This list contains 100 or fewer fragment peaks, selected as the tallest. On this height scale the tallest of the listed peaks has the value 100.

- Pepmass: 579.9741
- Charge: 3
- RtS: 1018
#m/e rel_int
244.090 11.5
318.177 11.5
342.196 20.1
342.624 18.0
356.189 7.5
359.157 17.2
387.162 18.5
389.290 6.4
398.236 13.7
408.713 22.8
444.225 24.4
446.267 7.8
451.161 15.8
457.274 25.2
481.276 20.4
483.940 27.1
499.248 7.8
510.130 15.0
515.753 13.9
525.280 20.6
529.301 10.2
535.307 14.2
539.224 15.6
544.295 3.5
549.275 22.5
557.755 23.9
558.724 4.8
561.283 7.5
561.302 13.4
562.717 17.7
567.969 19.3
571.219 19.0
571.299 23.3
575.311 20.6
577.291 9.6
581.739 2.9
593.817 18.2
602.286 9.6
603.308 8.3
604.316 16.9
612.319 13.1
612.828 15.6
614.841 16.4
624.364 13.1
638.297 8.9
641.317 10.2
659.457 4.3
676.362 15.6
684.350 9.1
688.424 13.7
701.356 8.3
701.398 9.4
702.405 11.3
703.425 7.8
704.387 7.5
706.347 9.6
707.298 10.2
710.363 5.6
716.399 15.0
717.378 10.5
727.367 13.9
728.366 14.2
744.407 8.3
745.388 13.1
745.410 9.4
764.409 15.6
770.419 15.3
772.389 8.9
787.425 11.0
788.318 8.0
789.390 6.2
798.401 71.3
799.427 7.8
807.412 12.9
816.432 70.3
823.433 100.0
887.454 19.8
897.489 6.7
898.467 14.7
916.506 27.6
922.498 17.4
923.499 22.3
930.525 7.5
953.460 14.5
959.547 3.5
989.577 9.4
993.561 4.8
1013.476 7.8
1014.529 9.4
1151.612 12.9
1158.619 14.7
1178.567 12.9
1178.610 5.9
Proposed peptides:
#1 SNSKVAGTAVFTEKNGK - 99%
Formula: C74H124N22O26
Calculated monoisotopic mass: 1736.9057 Da
Error: -3.0 ppm
Explained intensity: 33%
Bonds covered: 9 of 16
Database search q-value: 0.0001
Protein match: Superoxide dismutase [Cu-Zn] (SAMN05444388_102317, A0A1M6XA51)
Position in protein: 38-54
Organism: Flavobacterium johnsoniae
Precursor neutral mass: 1736.900 Da
Residues the ladder does not order: S1-S3, K4-A6, G7-T8, N15-K17
Assignments: 318.177: y3 | 408.713: b9 2+ | 446.267: y4 | 483.940: y14 3+ | 499.248: b5-NH3 | 575.311: y5 | 603.308: y12-NH3 2+ | 676.362: y6 | 716.399: y14-H2O 2+ | 727.367: b8-H2O | 728.366: b8-NH3 | 745.388: b8 | 798.401: b9-H2O | 816.432: b9 | 823.433: y7 | 897.489: b10-H2O | 898.467: b10-NH3 | 922.498: y8 | 1151.612: y11

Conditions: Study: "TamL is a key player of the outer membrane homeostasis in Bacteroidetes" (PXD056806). The sample was sourced from Flavobacterium johnsoniae. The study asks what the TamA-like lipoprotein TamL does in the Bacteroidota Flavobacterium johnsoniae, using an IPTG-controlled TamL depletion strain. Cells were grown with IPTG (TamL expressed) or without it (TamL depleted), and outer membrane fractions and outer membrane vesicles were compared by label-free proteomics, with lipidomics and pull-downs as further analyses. Sample details: medium: CYE medium. Peptides were generated by digestion with trypsin. Measurements were performed with timsTOF Pro as the instrument.